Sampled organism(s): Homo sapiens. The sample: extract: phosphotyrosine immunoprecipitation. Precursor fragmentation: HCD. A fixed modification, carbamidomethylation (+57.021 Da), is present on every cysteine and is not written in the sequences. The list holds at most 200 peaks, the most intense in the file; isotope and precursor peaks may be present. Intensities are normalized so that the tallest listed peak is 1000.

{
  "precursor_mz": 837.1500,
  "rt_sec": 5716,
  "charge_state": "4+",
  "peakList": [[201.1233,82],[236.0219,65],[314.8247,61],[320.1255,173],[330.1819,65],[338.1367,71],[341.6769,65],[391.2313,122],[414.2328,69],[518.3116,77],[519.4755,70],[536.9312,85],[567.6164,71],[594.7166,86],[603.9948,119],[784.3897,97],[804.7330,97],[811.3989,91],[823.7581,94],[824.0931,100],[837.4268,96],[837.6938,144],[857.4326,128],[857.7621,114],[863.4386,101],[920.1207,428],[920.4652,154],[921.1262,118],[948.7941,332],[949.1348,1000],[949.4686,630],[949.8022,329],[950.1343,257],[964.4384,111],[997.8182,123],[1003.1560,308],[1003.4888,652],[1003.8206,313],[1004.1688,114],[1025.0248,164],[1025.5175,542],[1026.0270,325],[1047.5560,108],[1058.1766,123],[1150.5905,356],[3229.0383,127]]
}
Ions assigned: y16++ 1025.0248, y24+++ 948.7941, y25+++ +Y 1003.1560, b3+ +SSY 338.1367, b3-H2O+ 320.1255, y24+++ 13C 949.1348, y24+++ 13C2 949.4686, y24+++ 13C3 949.8022, y25+++ 13C 1003.4888, y25+++ 13C2 1003.8206, y16++ 13C 1025.5175, y16++ 13C2 1026.0270
Assignment: SSYYSGMTGPQHPFYNRPFFAPYLYTPR with an M+1 precursor
Match confidence: 0.60
Alternatives: n/a
Observed mass: 3344.571 Da (M+1 peak)